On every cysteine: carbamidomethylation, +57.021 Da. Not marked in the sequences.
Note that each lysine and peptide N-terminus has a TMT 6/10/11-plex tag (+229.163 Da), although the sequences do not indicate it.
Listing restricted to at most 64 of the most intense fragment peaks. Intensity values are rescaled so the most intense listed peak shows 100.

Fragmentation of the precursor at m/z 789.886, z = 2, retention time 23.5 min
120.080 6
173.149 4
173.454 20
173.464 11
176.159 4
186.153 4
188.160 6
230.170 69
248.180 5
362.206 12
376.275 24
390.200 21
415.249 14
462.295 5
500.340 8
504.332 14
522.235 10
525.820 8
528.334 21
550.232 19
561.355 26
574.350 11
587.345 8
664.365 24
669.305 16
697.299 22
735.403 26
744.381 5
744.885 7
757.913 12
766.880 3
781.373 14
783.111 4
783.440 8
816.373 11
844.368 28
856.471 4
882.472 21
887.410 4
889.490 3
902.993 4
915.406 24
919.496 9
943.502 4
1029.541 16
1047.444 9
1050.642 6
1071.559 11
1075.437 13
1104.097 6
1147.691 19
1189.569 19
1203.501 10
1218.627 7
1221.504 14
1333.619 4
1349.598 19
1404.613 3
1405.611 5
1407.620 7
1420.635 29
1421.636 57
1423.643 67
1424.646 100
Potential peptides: {"CCFFACQK": 0.99}
PTMs: only the fixed ones; Cleavages seen: 7 of 7; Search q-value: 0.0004; Protein match: WAP four-disulfide core domain protein 8 (WFDC8, Q8IUA0); Species: Homo sapiens; Observed mass: 1577.757 Da; Order taken from the database: none
Fragment assignments:
120.080: imm. F
230.170: whole tag
362.206: a1
376.275: y1
390.200: b1
504.332: y2
522.235: a2
550.232: b2
664.365: y3
669.305: a3
697.299: b3
735.403: y4
781.373: prec-NH3++
816.373: a4
844.368: b4
882.472: y5
887.410: a5
915.406: b5
1029.541: y6
1047.444: a6
1075.437: b6
1189.569: y7
1203.501: b7

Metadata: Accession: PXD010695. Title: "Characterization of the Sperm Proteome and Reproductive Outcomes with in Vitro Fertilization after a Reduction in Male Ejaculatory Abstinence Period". The specimen is from Homo sapiens. Sample conditions: material: sperm from semen; clinical group: normal. Cleaved with trypsin. The measurements used Orbitrap Fusion as the mass spectrometer and HCD for fragmentation.